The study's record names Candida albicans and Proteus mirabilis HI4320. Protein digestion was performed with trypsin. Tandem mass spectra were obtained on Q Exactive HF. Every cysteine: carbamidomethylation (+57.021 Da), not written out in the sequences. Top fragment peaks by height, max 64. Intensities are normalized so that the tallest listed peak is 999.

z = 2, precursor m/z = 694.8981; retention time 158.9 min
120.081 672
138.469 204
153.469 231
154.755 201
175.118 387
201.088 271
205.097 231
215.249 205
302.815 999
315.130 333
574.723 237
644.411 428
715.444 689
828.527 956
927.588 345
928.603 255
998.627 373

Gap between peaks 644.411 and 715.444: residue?
That is a gap of 71.033, so it matches alanine (A) (residue mass 71.037).

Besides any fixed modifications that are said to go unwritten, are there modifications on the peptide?
Nope.

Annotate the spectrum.
175.118,y1 +R
644.411,y6
715.444,y7 +A
828.527,y8 +L
927.588,y9 +V
998.627,y10 +A
205.097,b2 +FG
201.088,int EA
315.130,int GGEA
120.081,imm. F

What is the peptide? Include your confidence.
FGGEAVLAGSIIVR [99%]